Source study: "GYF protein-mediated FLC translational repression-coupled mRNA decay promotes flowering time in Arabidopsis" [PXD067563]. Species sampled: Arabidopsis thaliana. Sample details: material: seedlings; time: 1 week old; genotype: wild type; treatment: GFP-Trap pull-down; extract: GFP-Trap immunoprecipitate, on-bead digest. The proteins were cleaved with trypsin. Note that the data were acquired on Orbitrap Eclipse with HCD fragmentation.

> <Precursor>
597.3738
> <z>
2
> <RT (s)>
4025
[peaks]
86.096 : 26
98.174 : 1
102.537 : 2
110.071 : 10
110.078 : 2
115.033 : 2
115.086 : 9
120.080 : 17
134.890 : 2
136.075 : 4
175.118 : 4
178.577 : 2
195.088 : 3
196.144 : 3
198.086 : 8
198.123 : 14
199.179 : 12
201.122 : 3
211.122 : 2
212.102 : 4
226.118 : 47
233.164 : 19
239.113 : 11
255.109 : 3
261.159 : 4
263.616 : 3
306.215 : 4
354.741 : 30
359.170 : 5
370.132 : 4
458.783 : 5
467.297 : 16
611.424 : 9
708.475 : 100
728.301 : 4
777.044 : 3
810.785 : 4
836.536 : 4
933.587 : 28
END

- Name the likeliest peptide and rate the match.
    LFPQPPLLIR | firm

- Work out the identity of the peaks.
  86.096 (imm(L/I)), 120.080 (imm(F)), 175.118 (y1+), 198.123 (PQ-CO internal), 226.118 (PQ internal), 233.164 (a2+), 261.159 (b2+), 306.215 (y5++), 354.741 (y6++), 458.783 (y8-NH3++), 467.297 (y8++), 611.424 (y5+), 708.475 (y6+), 836.536 (y7+), 933.587 (y8+)